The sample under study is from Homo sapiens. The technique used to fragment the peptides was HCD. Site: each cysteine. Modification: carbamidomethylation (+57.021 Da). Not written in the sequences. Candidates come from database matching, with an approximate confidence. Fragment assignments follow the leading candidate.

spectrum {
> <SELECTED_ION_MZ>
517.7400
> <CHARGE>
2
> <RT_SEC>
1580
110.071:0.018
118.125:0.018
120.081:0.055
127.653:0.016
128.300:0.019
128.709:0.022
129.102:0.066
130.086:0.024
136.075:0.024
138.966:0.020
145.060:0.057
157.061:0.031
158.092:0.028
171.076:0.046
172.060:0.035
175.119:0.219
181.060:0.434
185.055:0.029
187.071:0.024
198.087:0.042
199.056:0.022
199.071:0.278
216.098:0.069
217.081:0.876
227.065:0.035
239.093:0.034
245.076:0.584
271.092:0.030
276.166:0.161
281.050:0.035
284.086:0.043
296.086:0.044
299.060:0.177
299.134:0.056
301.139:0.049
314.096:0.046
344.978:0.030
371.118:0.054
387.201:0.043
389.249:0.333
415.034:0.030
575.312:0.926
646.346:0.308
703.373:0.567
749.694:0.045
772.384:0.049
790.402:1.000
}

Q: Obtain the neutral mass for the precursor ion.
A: The expression (m/z − 1.00728) × 2 evaluates to 1033.465 Da.

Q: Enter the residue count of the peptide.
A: 10 residues in total.

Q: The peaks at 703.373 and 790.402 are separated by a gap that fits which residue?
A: It works out to 87.029, which fits serine (S) (residue mass 87.032).

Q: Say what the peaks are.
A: 790.402 [y8]; 575.312 [y5]; 217.081 [a2]; 245.076 [b2]; 703.373 [y7]; 389.249 [y3]; 646.346 [y6]; 175.119 [y1]; 276.166 [y2]; 216.098 [int. SGA]; 145.060 [int. SG]; 371.118 [b4-18]; 772.384 [y8-18]; 314.096 [b3-18]; 198.087 [int. SGA-18]; 227.065 [b2-18]; 158.092 [y1-17]; 187.071 [int. GE]

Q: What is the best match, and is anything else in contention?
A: DESGAGELTR
Reliability: 99%